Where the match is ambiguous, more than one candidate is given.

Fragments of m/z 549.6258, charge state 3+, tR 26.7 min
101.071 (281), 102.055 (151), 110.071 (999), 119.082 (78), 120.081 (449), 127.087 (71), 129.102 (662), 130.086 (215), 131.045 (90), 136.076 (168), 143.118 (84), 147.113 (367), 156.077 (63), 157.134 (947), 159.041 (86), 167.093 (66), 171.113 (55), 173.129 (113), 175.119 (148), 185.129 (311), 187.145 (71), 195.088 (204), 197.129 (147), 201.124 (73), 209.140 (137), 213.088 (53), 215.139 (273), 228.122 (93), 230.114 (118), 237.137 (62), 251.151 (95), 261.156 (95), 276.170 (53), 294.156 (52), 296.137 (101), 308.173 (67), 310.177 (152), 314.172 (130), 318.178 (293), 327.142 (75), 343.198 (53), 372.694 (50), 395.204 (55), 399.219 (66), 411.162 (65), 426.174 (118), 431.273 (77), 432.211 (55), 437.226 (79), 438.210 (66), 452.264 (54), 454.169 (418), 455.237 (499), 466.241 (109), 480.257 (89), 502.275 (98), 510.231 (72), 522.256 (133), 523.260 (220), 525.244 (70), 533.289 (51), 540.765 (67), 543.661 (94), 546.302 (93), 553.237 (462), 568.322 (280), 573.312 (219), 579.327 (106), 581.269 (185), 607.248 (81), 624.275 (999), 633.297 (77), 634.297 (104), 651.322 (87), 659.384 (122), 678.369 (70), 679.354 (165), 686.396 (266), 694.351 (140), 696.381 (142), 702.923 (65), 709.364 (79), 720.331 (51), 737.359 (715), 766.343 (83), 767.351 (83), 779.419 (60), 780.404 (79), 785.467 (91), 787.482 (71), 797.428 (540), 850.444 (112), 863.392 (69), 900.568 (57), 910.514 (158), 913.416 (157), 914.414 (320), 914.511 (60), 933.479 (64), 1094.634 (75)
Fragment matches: imm(Q) at 101.071, imm(H) at 110.071, y1-H2O at 129.102, y1-NH3 at 130.086, a1 at 131.045, internal-VA-CO at 143.118, y1 at 147.113, internal-AI-CO at 157.134, b1 at 159.041, internal-GH-CO at 167.093, internal-VA at 171.113, internal-AI at 185.129, internal-IT-CO at 187.145, internal-GH at 195.088, internal-IT-H2O at 197.129, internal-HV-CO at 209.140, internal-IT at 215.139, y4++ at 228.122, internal-TQ at 230.114, internal-HV at 237.137, internal-LH at 251.151, y2 at 261.156, internal-GHV at 294.156, internal-TGH at 296.137, internal-HVA at 308.173, y3 at 318.178, internal-ITQ at 343.198, internal-TGHV at 395.204, y7++ at 399.219, a4 at 426.174, y4-H2O at 437.226, y4-NH3 at 438.210, b4 at 454.169, y4 at 455.237, internal-TQLH at 480.257, a5 at 525.244, b5 at 553.237, y5 at 568.322, b6 at 624.275, y6-NH3 at 679.354, y6 at 696.381, a7 at 709.364, b7 at 737.359, y7-H2O at 779.419, y7-NH3 at 780.404, y7 at 797.428, b8 at 850.444, y8 at 910.514, b9-H2O at 933.479, y10 at 1094.634
Rank 1: [Carbamyl]-DTGHVAIITQLHGNK
Confidence: probable
Chemical formula: C70H115N23O23
Calculated mass: 1645.8536 Da
Explained intensity: 67%
Bonds covered: 12 of 14
Order taken from the database: T2-H4

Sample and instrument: Digest: trypsin. MS/MS fragmentation: HCD.